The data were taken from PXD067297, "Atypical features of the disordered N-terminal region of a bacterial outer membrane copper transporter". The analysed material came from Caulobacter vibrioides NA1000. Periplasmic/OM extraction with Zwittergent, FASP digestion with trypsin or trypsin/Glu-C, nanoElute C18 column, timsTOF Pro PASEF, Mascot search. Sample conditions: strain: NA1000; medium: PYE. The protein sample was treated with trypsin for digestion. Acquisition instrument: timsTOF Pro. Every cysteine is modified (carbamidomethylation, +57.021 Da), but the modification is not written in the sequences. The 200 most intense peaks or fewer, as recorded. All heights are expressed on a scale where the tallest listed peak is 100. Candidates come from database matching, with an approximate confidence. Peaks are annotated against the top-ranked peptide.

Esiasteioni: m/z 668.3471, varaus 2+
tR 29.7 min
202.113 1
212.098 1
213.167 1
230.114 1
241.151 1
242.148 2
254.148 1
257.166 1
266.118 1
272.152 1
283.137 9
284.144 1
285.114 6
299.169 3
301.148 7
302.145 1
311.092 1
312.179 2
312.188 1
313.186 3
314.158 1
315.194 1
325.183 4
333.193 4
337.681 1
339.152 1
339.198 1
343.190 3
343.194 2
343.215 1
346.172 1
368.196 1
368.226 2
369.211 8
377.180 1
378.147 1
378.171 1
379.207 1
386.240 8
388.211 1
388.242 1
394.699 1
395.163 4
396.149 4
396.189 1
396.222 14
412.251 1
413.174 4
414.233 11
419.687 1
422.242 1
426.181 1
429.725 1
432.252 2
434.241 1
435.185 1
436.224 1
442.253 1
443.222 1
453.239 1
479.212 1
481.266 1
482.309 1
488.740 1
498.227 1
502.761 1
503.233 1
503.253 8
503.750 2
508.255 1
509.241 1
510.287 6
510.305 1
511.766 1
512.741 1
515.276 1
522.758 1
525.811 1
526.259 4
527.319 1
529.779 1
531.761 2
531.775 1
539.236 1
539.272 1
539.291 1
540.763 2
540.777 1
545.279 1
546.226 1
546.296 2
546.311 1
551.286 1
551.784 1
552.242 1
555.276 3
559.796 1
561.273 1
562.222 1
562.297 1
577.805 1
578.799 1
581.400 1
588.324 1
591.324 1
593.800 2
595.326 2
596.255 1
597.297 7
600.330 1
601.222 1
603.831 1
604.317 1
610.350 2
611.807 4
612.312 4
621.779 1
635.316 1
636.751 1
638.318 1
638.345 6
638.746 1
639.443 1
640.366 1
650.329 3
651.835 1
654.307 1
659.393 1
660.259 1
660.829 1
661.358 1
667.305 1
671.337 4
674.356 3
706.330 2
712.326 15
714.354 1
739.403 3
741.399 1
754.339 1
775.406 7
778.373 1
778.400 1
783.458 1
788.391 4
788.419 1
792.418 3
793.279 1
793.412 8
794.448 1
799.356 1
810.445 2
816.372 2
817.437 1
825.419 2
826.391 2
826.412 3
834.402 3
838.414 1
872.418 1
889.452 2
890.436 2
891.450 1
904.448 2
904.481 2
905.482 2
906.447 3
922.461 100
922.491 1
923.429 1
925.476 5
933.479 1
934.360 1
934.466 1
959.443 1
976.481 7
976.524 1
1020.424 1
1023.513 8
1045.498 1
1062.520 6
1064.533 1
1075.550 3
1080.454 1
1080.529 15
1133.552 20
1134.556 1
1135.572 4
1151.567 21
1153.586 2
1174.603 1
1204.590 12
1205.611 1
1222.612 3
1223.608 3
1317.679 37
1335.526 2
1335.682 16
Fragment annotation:
- 285.114: y2 +HE
- 413.174: y3 +Q
- 526.259: y4 +I
- 597.297: y5 +A
- 712.326: y6 +D
- 825.419: y7 +I
- 922.461: y8 +P
- 1023.513: y9 +T
- 1080.529: y10 +G
- 540.763: y10++
- 1151.567: y11 +A
- 1222.612: y12 +A
- 611.807: y12++
- 313.186: b4
- 414.233: b5 +T
- 739.403: b8 +PID
- 810.445: b9 +A
- 395.163: y3-H2O
- 396.149: y3-NH3
- 508.255: y4-H2O
- 509.241: y4-NH3
- 904.448: y8-H2O
- 503.253: y9-H2O++
- 1062.520: y10-H2O
- 531.761: y10-H2O++
- 1133.552: y11-H2O
- 1204.590: y12-H2O
- 396.222: b5-H2O
- 792.418: b9-H2O
- 386.240: a5
- 1335.682: prec
- 230.114: int. AGT
- 242.148: int. IQ
- 301.148: int. AAGT
- 369.211: int. GTPI
- 379.207: int. IQH
- 638.345: int. PIDAIQ
- 503.750: y9-H2O++ iso1
- 612.312: y12++ iso1
- 1134.556: y11-H2O iso1
- 1223.608: y12 iso1
Peptide candidates:
1. IAAGTPIDAIQHE (near certain)
Precursor mass error: -2.5 ppm | Explained intensity: 56% | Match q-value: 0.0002 | From protein: LexA repressor (lexA, Q9A724) | Location: 118-130 | Protein's organism: Caulobacter vibrioides | Neutral mass: 1334.680 Da | Termini: one end was not made by the enzyme